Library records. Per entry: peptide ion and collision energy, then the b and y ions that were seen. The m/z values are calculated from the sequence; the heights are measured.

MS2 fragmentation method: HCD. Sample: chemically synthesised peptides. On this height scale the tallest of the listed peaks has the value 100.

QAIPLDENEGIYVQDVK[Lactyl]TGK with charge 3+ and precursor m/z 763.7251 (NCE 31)
147.113=100 = y1
200.103=48 = b2
204.134=22 = y2
305.182=66 = y3
313.187=94 = b3
410.240=34 = b4
505.298=66 = y4
523.324=40 = b5
604.366=21 = y5
767.393=13 = b7
826.412=12 = y14 2+
847.452=60 = y7
881.436=13 = b8
946.520=59 = y8
988.994=7 = y17 2+
1043.521=44 = b18 2+
1067.500=76 = b10
1109.584=85 = y9
1180.584=23 = b11
1222.668=7 = y10
1279.689=26 = y11

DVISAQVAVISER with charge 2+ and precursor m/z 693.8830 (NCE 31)
175.119=100 = y1
215.103=68 = b2
304.162=16 = y2
337.695=3 = y6 2+
391.194=56 = y3
486.256=19 = b5
504.278=25 = y4
586.835=2 = y11 2+
603.346=23 = y5
674.383=49 = y6
713.383=8 = b7
773.452=39 = y7
784.420=7 = b8
901.510=42 = y8
972.547=24 = y9
1059.579=49 = y10
1172.663=6 = y11

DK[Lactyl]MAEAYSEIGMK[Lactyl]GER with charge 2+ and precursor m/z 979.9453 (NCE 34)
175.119=37 = y1
304.162=3 = y2
316.150=100 = b2
361.183=19 = y3
447.191=44 = b3
518.228=8 = b4
561.299=32 = y4
647.271=8 = b5
692.340=7 = y5
718.308=6 = b6
749.361=50 = y6
862.445=38 = y7
922.432=4 = y15 2+
991.488=20 = y8
1078.520=72 = y9
1241.583=72 = y10
1312.620=66 = y11
1441.663=42 = y12
1512.700=48 = y13
1643.740=30 = y14

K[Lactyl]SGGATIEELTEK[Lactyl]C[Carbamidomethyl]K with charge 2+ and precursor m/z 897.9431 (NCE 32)
147.113=53 = y1
288.155=100 = b2
345.177=58 = b3
402.198=37 = b4
473.230=46 = b9 2+
473.235=46 = b5
507.260=4 = y3
611.305=18 = y9 2+
636.302=8 = y4
661.829=9 = y10 2+
687.367=47 = b7
797.885=26 = y14 2+
824.890=12 = b14 2+
945.452=4 = b9
1058.536=15 = b10
1221.603=10 = y9
1288.627=3 = b12
1322.651=6 = y10
1450.709=17 = y12
1507.731=20 = y13

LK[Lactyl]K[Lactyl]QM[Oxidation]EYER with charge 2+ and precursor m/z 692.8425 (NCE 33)
175.119=67 = y1
304.162=13 = y2
314.207=77 = b2
467.225=21 = y3
514.324=23 = b3
536.242=9 = y7 2+
596.267=20 = y4
636.300=23 = y8 2+
743.303=28 = y5
871.361=57 = y6
1071.478=100 = y7
1271.594=6 = y8

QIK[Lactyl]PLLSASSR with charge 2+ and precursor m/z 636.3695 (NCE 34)
175.119=12 = y1
242.150=8 = b2
349.183=2 = y3
415.740=7 = y8 2+
420.220=3 = y4
442.266=8 = b3
507.252=13 = y5
515.798=4 = y9 2+
620.336=12 = y6
733.420=6 = y7
830.473=100 = y8
1030.589=26 = y9